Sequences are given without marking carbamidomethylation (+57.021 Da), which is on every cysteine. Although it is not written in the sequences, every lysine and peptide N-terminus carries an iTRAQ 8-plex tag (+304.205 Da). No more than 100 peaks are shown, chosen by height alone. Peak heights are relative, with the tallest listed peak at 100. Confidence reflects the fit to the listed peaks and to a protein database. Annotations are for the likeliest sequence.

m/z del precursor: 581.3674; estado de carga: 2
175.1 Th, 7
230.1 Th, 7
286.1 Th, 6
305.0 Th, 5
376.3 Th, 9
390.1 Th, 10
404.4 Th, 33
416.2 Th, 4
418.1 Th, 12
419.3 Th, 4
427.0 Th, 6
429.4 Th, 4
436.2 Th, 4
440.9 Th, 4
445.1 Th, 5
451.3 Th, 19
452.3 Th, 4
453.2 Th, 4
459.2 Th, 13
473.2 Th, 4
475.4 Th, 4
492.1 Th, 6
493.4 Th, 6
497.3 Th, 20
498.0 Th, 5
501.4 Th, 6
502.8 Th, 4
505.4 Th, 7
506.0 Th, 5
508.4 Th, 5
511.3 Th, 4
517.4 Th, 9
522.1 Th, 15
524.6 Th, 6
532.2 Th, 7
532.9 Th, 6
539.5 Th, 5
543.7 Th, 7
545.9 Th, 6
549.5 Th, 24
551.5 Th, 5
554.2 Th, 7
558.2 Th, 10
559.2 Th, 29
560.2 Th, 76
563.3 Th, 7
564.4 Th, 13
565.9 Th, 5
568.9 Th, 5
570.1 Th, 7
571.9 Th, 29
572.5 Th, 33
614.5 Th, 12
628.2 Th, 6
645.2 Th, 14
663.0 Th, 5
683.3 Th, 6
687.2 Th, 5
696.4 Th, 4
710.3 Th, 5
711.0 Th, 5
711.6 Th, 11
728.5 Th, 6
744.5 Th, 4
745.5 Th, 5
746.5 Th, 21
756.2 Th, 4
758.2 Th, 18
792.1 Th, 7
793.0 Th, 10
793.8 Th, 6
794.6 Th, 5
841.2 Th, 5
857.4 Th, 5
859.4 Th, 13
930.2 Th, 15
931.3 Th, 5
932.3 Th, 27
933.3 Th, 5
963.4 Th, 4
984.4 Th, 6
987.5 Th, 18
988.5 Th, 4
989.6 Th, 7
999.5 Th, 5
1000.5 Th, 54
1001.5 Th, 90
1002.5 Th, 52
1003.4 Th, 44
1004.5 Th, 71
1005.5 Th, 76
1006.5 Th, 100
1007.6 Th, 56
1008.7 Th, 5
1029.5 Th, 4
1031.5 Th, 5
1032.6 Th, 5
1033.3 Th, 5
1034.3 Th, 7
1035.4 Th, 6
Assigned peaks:
175.1  y1 +R
416.2  y3 +LQ
758.2  y6 +LQT
404.4  b1 +V
746.5  b4 +LQT
859.4  b5 +L
987.5  b6 +Q
286.1  y2-NH3
376.3  a1
517.4  b2 or y4
645.2  y5 or b3
572.5  parent-H2O^2
988.5  b6 M+1
Sequence: VLQTLQR
Conf.: fairly confident, 90%
Modified residues: only the fixed ones | Theoretical neutral mass: 1160.7184 Da | Mass error: +1.6 ppm | Backbone bonds with an ion: 4 of 6 | Observed mass: 1160.720 Da | Order taken from the database: L2-T4

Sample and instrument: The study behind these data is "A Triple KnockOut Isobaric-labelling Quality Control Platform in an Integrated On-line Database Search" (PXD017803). Source species: Saccharomyces cerevisiae. Digest: trypsin. Fragmentation = CID. MS2 resolution: low (0.5 m/z tolerance).